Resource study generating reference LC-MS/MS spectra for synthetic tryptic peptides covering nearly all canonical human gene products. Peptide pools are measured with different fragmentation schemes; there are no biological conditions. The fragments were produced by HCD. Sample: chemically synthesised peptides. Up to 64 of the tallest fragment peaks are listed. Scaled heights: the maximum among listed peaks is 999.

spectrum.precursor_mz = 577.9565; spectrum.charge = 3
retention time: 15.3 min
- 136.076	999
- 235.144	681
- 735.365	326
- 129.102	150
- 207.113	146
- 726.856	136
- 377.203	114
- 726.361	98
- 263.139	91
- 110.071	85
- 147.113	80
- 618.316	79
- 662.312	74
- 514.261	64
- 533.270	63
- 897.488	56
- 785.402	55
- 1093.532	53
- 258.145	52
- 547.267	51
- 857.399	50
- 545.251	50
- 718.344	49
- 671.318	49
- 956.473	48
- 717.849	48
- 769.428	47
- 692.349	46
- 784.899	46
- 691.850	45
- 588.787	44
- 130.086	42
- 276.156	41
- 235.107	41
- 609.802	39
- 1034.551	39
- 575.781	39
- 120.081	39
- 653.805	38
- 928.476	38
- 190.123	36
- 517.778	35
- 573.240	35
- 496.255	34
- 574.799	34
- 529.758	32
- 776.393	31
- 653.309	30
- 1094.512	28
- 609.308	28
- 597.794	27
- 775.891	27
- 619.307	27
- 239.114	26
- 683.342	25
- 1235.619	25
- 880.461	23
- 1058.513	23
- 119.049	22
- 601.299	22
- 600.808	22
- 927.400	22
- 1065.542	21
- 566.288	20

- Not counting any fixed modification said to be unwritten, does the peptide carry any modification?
  Negative.

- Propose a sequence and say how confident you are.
  1. YVSFSNHQRVHTEK | 99%

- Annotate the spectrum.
  y_1 (147.113) | y_2 (276.156) | y_3 (377.203) | y_4 (514.261) | y_6 (769.428) | y_7 (897.488) | y_8 (1034.551) | y_8(2+) (517.778) | y_9(2+) (574.799) | y_10 (1235.619) | y_10(2+) (618.316) | y_11(2+) (691.850) | y_12(2+) (735.365) | y_13(2+) (784.899) | b_2 (263.139) | b_10(2+) (609.802) | y_1-H2O (129.102) | y_1-NH3 (130.086) | y_2-H2O (258.145) | y_4-H2O (496.255) | y_7-NH3 (880.461) | y_9-NH3(2+) (566.288) | y_10-H2O(2+) (609.308) | y_11-NH3(2+) (683.342) | y_12-H2O(2+) (726.361) | y_12-NH3(2+) (726.856) | y_13-H2O(2+) (775.891) | y_13-NH3(2+) (776.393) | a_2 (235.144) | int. SF-CO (207.113) | int. SF (235.107) | int. HT (239.114) | Imm-H (110.071) | Imm-F (120.081) | Imm-Y (136.076) | y_11(2+) isotope (692.349) | y_13(2+) isotope (785.402)

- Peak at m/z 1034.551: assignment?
  The signal at m/z 1034.551 corresponds to y_8, namely the last 8 residues (HQRVHTEK), charge 1+.

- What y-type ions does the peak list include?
  y1, y2, y3, y4, y6, y7, y8, y9, y10, y11, y12 and y13.